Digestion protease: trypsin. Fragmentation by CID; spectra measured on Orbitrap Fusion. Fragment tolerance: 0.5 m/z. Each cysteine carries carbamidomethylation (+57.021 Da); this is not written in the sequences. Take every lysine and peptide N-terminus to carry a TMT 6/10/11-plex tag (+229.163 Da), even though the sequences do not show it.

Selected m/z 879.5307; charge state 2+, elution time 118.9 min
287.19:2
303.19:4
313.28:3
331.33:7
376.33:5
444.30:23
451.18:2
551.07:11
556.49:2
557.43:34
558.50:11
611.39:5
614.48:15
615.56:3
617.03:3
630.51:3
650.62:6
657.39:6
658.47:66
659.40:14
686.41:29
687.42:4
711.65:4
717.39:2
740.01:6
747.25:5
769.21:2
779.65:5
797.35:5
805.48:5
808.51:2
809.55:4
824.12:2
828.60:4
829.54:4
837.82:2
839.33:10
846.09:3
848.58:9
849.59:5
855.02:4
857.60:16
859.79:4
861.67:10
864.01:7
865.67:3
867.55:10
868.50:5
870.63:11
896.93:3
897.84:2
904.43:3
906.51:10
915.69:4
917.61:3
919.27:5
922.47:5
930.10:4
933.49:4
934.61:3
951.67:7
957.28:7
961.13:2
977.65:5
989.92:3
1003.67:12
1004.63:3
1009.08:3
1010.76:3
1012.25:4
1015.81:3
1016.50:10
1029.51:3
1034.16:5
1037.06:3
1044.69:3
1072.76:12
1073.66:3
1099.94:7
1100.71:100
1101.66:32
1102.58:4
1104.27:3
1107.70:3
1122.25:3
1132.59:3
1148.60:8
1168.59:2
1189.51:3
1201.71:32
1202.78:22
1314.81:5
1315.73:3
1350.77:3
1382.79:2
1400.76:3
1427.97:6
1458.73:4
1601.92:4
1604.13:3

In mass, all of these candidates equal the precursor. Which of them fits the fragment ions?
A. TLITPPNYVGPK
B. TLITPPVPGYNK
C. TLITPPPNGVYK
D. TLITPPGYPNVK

Select D (TLITPPGYPNVK). Matching b and y ions: 14 for A, 15 for B, 15 for C and 17 for D.

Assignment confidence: 99%
Assigned peaks:
y(1)	376.33
y(4)	686.41
y(6)	906.51
y(7)	1003.67
y(8)	1100.71
y(8)^2	551.07
y(9)	1201.71
y(10)	1314.81
y(11)	1427.97
b(1)	331.33
b(2)	444.30
b(3)	557.43
b(4)	658.47
b(8)	1072.76
b(11)	1382.79
a(1)	303.19
a(4)	630.51
a(8)	1044.69
precursor-18^2	870.63
b(3) M+1	558.50
b(4) M+1	659.40
y(4) M+1	687.42
y(7) M+1	1004.63
b(8) M+1	1073.66
y(8) M+1	1101.66
y(9) M+1	1202.78
y(10) M+1	1315.73